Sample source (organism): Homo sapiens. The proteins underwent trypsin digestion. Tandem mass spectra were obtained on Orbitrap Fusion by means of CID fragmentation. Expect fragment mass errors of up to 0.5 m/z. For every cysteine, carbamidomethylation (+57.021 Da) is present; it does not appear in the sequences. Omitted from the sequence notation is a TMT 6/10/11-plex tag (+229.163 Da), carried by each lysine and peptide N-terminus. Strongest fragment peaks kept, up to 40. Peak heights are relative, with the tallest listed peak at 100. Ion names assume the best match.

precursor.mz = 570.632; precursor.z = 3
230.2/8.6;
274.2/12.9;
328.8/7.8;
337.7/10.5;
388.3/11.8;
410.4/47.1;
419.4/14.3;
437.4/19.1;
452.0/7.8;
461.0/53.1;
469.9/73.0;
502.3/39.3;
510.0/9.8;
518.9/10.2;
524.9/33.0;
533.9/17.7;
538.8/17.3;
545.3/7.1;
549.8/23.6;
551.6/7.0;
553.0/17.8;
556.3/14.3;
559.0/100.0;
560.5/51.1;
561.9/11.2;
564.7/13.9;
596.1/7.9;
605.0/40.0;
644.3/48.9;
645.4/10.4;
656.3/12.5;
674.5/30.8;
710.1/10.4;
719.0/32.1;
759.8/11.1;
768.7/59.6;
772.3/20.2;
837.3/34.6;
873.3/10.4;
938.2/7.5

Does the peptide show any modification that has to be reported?
No modifications to list.

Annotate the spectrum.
{"274.2": "y2 +VR", "388.3": "y3 +N", "644.3": "y6 +AAN", "772.3": "y7 +Q", "873.3": "y8 +T", "437.4": "y8++", "518.9": "y9++ +Y", "674.5": "b5", "837.3": "b6 +Y", "419.4": "b6++", "938.2": "b7 +T", "469.9": "b7++", "533.9": "b8++ +Q", "719.0": "b12++", "768.7": "b13++ +V", "510.0": "y9-H2O++", "656.3": "b5-H2O", "461.0": "b7-H2O++", "524.9": "b8-H2O++", "710.1": "b12-H2O++", "545.3": "a4", "502.3": "y4 or b3", "556.3": "b4-NH3 or y5-NH3", "560.5": "b9-H2O++ or y10-H2O++", "605.0": "y11++ or b10++", "564.7": "p-H2O+++", "645.4": "y6 13C"}

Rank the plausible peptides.
1. GSQATYTQAANNVR | very high, 99%

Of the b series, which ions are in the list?
b5, b6, b7, b8, b12 and b13.

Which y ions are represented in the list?
y2, y3, y6, y7, y8 and y9.